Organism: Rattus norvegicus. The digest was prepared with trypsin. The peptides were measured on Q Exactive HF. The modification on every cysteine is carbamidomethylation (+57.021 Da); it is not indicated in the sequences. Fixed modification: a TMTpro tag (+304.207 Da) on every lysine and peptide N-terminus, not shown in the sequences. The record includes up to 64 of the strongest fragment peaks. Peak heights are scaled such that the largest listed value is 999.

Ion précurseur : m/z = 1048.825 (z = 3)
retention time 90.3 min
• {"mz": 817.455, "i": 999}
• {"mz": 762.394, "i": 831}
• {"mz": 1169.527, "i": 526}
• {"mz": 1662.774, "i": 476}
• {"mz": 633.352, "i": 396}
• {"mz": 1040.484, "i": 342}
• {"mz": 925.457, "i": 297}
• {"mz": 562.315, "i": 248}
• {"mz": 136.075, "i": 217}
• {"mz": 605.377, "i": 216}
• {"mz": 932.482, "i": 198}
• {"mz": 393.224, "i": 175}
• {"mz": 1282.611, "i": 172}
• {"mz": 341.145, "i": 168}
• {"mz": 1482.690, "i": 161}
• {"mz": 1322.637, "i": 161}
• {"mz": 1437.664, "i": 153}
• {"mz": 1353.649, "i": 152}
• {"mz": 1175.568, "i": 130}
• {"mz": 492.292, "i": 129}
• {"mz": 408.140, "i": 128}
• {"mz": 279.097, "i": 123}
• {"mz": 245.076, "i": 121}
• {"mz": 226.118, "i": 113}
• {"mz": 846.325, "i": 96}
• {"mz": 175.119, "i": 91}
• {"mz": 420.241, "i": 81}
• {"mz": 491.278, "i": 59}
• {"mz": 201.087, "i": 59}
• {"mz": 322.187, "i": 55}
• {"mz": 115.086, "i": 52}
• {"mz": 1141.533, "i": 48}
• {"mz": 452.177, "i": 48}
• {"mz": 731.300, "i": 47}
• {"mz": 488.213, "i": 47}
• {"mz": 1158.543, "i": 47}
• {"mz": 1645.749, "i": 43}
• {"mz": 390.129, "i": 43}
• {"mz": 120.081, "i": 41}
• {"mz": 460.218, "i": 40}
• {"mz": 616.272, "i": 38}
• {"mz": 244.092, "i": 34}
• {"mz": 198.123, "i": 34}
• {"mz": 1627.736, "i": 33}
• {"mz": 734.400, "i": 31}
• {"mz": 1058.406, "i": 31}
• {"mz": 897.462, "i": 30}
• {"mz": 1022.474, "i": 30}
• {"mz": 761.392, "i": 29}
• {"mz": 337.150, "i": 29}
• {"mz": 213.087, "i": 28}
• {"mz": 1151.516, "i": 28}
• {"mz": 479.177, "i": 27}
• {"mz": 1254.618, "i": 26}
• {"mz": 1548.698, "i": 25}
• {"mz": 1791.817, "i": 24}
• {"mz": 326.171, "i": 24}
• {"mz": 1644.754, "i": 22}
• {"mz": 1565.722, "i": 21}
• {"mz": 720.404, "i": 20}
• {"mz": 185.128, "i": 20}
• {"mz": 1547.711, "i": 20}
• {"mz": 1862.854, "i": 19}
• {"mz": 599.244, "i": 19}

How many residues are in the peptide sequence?
Number of residues: 25.

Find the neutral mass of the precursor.
3143.453 Da, from (m/z − 1.00728) × 3.

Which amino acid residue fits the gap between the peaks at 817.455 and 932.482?
A difference of 115.027 is observed; it matches aspartate (D), residue mass 115.027.

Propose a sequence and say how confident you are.
1. DAAAEYDELAEPQDFQDDPDIVAFR: very high

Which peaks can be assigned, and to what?
120.081 (immonium F) | 136.075 (immonium Y) | 175.119 (y(1)) | 185.128 (internal-LA) | 198.123 (internal-PQ-28) | 201.087 (internal-AE) | 213.087 (internal-DP) | 226.118 (internal-PQ) | 244.092 (internal-QD) | 245.076 (internal-DE) | 279.097 (internal-YD) | 322.187 (y(2)) | 326.171 (internal-PDI) | 341.145 (internal-PQD) | 390.129 (internal-EYD-18) | 393.224 (y(3)) | 408.140 (internal-EYD) | 420.241 (b(1)) | 479.177 (internal-AEYD) | 488.213 (internal-PQDF) | 491.278 (b(2)) | 492.292 (y(4)) | 562.315 (b(3)) | 605.377 (y(5)) | 616.272 (internal-PQDFQ) | 633.352 (b(4)) | 720.404 (y(6)) | 731.300 (internal-PQDFQD) | 734.400 (a(5)) | 762.394 (b(5)) | 817.455 (y(7)) | 897.462 (a(6)) | 925.457 (b(6)) | 932.482 (y(8)) | 1022.474 (b(7)-18) | 1040.484 (b(7)) | 1141.533 (a(8)) | 1151.516 (b(8)-18) | 1158.543 (y(10)-17) | 1169.527 (b(8)) | 1175.568 (y(10)) | 1254.618 (a(9)) | 1282.611 (b(9)) | 1322.637 (y(11)) | 1353.649 (b(10)) | 1437.664 (y(12)) | 1482.690 (b(11)) | 1547.711 (y(13)-18) | 1548.698 (y(13)-17) | 1565.722 (y(13)) | 1644.754 (y(14)-18) | 1645.749 (y(14)-17) | 1662.774 (y(14)) | 1791.817 (y(15)) | 1862.854 (y(16))

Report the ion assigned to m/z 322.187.
At m/z 322.187 the ion is y(2), which denotes the last 2 residues (FR), charge 1+.

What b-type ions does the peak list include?
b1, b2, b3, b4, b5, b6, b7, b8, b9, b10 and b11.

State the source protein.
Dynactin subunit 4 (Dctn4, Q9QUR2), residues 378 to 402.